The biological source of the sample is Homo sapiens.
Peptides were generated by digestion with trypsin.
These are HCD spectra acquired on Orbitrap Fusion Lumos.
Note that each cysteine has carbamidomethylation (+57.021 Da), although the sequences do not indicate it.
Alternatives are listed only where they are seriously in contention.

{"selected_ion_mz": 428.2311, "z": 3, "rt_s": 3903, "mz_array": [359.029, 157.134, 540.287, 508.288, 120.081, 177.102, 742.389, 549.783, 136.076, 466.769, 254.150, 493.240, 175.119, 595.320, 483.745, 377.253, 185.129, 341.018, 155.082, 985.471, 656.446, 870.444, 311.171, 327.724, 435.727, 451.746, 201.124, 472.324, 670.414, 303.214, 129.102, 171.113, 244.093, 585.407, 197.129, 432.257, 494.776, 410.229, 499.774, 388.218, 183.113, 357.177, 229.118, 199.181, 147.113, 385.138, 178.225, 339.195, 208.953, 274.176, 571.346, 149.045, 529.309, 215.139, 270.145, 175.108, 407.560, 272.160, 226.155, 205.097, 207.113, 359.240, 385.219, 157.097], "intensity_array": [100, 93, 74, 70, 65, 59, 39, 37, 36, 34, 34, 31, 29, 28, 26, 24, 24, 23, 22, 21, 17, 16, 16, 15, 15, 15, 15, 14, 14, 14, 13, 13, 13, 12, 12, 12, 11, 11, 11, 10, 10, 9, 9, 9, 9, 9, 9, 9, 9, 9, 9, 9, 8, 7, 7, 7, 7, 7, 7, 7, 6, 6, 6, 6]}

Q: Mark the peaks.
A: 157.13 = a2 | 120.08 = imm. F | 742.39 = y5 | 549.78 = y8²⁺ | 136.08 = imm. Y | 493.24 = y7²⁺ | 175.12 = y1 | 595.32 = y4 | 185.13 = b2 | 985.47 = y7 | 870.44 = y6 | 435.73 = y6²⁺ | 303.21 = y2 | 432.26 = y3 | 357.18 = int(LDQ)

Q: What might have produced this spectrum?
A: ALLDQFYEKR 99%

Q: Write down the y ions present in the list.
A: y1, y2, y3, y4, y5, y6, y7 and y8.

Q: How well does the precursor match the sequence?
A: Expected m/z 428.2312; deviation -0.2 ppm.

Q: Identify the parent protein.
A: Sushi repeat-containing protein SRPX (SRPX, P78539), residues 331 to 340.